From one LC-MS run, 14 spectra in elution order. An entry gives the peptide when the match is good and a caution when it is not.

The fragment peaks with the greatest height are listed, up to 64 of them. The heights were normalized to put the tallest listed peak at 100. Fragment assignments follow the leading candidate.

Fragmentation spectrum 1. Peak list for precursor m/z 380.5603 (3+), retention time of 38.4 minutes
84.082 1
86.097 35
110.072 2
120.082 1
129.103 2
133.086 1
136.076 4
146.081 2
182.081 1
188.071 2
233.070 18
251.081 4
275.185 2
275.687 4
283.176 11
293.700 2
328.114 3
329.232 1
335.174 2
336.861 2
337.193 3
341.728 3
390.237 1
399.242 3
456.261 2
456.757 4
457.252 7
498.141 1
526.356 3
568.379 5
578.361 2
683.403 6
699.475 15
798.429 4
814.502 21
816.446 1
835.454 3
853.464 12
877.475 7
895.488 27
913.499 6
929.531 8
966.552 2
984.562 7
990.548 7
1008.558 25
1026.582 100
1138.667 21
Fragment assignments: no assignments
Shortlist: unassigned

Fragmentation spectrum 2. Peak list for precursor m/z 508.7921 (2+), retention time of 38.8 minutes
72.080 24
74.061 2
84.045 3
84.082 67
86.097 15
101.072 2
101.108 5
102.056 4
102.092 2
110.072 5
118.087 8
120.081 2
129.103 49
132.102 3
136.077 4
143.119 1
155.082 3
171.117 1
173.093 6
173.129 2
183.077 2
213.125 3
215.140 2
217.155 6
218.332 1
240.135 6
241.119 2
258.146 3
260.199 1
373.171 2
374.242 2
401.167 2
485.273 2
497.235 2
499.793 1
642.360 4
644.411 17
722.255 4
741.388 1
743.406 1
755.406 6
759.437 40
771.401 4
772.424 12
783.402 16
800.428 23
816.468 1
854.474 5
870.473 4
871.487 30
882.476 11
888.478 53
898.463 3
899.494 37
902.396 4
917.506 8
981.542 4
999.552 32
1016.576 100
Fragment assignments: 118.087 y1, 644.411 y5, 759.437 y6, 888.478 y7, 258.146 b2, 373.171 b3, 642.360 b5, 899.494 b7, 870.473 y7-18, 240.135 b2-18, 241.119 b2-17, 882.476 b7-17, 101.108 a1, 499.793 parent-18^2+, 1016.576 parent, 72.080 imm V, 84.045 imm E-18, 84.082 imm K-17, 86.097 imm L/I, 102.056 imm E
Shortlist:
1. KEDIRKEV [0.95]
Modified residues: none
Intensity explained: 61%
Residues whose order the peaks leave open: I4-R5, K6-E7

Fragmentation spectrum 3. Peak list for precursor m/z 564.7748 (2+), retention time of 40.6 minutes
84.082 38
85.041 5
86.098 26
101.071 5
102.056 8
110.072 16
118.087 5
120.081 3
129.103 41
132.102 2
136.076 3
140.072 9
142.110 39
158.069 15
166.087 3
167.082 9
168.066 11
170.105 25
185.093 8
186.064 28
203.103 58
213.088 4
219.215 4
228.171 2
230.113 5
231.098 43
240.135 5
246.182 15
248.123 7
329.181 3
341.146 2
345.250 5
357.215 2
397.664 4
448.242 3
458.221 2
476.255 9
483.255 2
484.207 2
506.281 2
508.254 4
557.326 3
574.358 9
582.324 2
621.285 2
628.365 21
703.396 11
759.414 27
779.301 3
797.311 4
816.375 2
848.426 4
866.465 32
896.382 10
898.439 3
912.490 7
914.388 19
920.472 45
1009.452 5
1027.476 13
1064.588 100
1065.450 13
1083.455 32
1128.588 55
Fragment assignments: no assignments
Shortlist: no confident match

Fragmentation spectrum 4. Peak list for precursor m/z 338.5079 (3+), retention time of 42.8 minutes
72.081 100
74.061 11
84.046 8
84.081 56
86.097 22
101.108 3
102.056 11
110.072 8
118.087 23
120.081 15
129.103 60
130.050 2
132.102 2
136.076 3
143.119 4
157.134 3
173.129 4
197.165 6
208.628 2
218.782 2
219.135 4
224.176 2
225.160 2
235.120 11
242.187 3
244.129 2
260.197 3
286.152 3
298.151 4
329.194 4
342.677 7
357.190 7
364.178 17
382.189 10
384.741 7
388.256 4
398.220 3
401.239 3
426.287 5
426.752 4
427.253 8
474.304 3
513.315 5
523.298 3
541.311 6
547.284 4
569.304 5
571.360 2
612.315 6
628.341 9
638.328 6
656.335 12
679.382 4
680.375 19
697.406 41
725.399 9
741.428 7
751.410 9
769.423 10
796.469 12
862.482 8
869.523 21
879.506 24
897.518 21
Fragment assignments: no assignments
Shortlist: not identified

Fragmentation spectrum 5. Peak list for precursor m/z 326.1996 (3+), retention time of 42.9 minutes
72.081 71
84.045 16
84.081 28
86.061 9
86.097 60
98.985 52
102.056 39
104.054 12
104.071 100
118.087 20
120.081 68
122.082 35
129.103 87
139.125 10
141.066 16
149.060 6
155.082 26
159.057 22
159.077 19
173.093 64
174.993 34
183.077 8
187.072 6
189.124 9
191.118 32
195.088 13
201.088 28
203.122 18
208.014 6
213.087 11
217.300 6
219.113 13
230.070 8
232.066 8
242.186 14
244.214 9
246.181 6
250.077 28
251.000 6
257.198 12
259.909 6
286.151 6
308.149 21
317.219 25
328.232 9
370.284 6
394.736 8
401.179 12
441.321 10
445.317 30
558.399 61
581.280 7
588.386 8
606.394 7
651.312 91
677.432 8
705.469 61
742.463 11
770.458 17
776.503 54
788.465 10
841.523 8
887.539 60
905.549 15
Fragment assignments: 118.087 y1, 189.124 y2, 317.219 y3, 445.317 y4, 558.399 y5, 705.469 y6, 776.503 y7, 905.549 y8, 201.088 b2, 788.465 b7, 394.736 b7^2+, 887.539 y8-18, 183.077 b2-18, 401.179 b4-18, 770.458 b7-18, 173.093 a2, 191.118 internal AF-28, 219.113 internal AF, 242.186 internal LK, 257.198 internal KK, 370.284 internal LKK, 441.321 internal LKKA, 72.081 imm V, 84.045 imm E-18, 84.081 imm K-17, 86.097 imm L/I, 102.056 imm E, 120.081 imm F
Shortlist:
1. AEAFLKKAV [0.70]
2. AEAFLKKLG [0.25]

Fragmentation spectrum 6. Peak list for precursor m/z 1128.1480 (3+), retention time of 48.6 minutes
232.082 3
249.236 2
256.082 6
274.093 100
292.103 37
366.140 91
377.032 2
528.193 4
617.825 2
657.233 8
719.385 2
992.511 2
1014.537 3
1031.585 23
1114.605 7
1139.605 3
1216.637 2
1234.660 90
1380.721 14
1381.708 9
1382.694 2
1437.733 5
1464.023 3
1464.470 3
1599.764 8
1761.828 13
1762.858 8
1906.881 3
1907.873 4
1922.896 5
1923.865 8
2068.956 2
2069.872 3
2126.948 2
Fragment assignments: no assignments
Shortlist: no confident match

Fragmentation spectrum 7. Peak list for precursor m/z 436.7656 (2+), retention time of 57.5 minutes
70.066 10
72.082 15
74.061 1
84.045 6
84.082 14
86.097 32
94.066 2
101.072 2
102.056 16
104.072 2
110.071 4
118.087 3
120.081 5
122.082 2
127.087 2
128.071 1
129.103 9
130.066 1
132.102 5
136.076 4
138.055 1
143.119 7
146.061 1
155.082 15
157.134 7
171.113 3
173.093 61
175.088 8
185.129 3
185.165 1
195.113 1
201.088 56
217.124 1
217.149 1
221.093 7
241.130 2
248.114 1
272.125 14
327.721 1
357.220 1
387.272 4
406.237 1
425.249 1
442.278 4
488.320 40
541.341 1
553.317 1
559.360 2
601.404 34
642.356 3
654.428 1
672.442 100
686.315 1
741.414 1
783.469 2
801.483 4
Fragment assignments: 132.102 y1, 387.272 y3, 488.320 y4, 601.404 y5, 672.442 y6, 801.483 y7, 201.088 b2, 272.125 b3, 642.356 b6, 654.428 y6-18, 327.721 y6-18^2+, 783.469 y7-18, 173.093 a2, 157.134 internal AL-28, 185.129 internal AL, 442.278 internal ALTR, 72.082 imm V, 74.061 imm T, 84.045 imm E-18, 86.097 imm L/I, 102.056 imm E
Shortlist:
1. AEALTRVI [0.99]
Modified residues: none
Intensity explained: 77%
Residues whose order the peaks leave open: none

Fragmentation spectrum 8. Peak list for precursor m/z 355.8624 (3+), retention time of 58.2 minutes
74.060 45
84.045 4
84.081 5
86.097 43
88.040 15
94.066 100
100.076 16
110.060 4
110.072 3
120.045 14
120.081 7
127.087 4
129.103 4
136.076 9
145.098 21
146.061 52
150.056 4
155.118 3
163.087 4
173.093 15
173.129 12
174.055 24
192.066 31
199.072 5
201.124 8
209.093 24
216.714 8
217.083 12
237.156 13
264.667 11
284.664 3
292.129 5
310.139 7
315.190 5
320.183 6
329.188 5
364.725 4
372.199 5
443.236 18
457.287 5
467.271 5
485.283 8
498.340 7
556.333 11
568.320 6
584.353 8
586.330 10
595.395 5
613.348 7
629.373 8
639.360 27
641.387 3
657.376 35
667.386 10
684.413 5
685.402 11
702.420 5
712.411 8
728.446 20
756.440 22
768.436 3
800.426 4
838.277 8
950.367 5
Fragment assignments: 264.667 y4^2+, 629.373 y5, 315.190 y5^2+, 728.446 y6, 364.725 y6^2+, 209.093 b2, 192.066 b2-17, 84.045 a1, 310.139 a3, 74.060 imm T, 84.081 imm K-17
Shortlist:
1. (-17.03)-QPEVTPKRQ [0.40]
2. LSLRNTFNT [0.10]
3. other [0.50]

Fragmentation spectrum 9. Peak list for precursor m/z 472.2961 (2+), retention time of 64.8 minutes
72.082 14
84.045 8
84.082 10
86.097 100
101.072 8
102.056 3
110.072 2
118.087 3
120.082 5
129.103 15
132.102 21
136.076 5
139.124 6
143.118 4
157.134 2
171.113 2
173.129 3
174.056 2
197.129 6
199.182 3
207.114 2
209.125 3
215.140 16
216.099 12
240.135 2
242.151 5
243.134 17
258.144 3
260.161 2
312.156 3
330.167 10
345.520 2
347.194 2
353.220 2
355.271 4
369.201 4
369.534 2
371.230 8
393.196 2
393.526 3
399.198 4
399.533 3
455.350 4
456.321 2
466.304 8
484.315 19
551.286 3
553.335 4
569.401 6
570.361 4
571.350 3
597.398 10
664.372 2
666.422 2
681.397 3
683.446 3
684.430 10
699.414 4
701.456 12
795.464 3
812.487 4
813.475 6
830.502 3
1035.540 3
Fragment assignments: 132.102 y1, 260.161 y2, 347.194 y3, 701.456 y6, 830.502 y7, 243.134 b2, 371.230 b3, 484.315 b4, 597.398 b5, 684.430 b6, 812.487 b7, 242.151 y2-18, 330.167 y3-17, 683.446 y6-18, 813.475 y7-17, 353.220 b3-18, 466.304 b4-18, 666.422 b6-18, 795.464 b7-17, 215.140 a2, 456.321 a4, 569.401 a5, 216.099 internal SQ, 240.135 internal EK-18, 258.144 internal EK, 355.271 internal KLI, 84.045 imm E-18, 84.082 imm K-17, 86.097 imm L/I, 101.072 imm Q, 102.056 imm E
Shortlist:
1. LEKLISQI [0.65]
2. LEKIISQL [0.25]

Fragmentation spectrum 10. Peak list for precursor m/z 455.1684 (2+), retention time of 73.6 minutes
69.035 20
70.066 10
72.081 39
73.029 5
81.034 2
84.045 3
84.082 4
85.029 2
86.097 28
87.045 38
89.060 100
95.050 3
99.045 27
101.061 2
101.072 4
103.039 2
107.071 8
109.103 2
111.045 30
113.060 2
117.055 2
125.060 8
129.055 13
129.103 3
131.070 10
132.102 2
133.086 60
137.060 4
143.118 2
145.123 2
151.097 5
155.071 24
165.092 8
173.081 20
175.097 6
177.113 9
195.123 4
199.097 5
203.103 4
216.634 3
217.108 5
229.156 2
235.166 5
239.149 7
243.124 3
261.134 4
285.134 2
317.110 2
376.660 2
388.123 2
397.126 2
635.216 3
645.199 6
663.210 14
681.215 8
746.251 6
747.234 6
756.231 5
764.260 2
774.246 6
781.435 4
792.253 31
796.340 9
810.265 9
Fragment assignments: no assignments
Shortlist: no reliable match

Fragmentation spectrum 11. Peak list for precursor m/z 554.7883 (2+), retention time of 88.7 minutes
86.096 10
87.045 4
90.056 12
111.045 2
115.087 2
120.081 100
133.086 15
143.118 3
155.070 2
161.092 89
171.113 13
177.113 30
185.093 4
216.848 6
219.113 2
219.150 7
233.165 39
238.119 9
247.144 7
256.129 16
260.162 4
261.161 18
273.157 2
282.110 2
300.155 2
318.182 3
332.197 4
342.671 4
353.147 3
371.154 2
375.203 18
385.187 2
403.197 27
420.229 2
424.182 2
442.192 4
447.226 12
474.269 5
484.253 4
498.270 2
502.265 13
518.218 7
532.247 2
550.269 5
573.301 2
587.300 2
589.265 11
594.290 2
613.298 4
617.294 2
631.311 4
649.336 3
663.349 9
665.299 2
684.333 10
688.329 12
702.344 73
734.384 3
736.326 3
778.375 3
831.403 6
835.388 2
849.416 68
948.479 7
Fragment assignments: 90.056 y1, 161.092 y2, 260.162 y3, 261.161 b2, 332.197 b3, 447.226 b4, 631.311 b6, 702.344 b7, 849.416 b8, 948.479 b9, 613.298 b6-18, 684.333 b7-18, 831.403 b8-18, 233.165 a2, 143.118 internal VA-28, 171.113 internal VA, 185.093 internal PS, 219.113 internal AF, 219.150 internal FV-28, 238.119 internal PSA-18, 247.144 internal FV, 256.129 internal PSA, 300.155 internal LAD, 318.182 internal AFV, 371.154 internal ADPS, 403.197 internal PSAF, 502.265 internal PSAFV, 573.301 internal PSAFVA, 86.096 imm L/I, 120.081 imm F
Shortlist:
1. FLADPSAFVAA [0.99]
Modified residues: none
Intensity explained: 76%
Residues whose order the peaks leave open: F1-L2, P5-S6

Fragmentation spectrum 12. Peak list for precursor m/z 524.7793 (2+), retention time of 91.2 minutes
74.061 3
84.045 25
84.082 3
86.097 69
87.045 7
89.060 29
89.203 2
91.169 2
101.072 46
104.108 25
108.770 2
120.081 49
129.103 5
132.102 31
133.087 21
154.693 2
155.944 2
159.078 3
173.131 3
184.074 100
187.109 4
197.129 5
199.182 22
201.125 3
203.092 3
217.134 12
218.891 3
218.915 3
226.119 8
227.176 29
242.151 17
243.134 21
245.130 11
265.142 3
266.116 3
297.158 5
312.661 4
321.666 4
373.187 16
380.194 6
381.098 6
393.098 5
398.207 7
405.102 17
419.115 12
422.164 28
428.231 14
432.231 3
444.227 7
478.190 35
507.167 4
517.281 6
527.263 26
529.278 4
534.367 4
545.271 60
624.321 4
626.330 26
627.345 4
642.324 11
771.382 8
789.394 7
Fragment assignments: 132.102 y1, 245.130 b2, 373.187 b3, 444.227 b4, 545.271 b5, 642.324 b6, 789.394 b7, 242.151 y2-18, 243.134 y2-17, 527.263 b5-18, 624.321 b6-18, 771.382 b7-18, 217.134 a2, 517.281 a5, 297.158 internal PQA, 398.207 internal PQAT, 74.061 imm T, 84.045 imm Q-17, 86.097 imm L/I, 101.072 imm Q, 120.081 imm F
Shortlist:
1. FPQATPFQL [0.95]
Modified residues: none
Intensity explained: 49%
Residues whose order the peaks leave open: F1-P2

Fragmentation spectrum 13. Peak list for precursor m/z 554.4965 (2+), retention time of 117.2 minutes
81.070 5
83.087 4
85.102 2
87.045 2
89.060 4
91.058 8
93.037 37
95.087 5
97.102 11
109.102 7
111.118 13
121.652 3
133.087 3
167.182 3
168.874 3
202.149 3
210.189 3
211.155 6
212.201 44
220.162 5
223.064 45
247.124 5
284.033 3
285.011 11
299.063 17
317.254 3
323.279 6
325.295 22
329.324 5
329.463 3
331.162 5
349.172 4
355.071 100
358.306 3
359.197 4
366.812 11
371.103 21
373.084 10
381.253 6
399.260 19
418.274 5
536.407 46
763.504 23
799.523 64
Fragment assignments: no assignments
Shortlist: unassigned

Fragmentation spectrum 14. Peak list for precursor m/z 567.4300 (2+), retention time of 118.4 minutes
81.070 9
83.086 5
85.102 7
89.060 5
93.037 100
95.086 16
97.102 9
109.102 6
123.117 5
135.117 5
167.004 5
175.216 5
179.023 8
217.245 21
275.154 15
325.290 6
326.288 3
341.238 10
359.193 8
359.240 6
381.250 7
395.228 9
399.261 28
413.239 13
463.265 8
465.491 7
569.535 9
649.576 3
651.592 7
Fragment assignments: no assignments
Shortlist: unidentified

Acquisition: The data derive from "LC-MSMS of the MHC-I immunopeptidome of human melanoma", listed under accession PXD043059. Species of origin: Homo sapiens. Recorded for this sample: extract: MHC class I immunoprecipitated peptides. No protease was used to prepare these peptides. The instrument was orbitrap.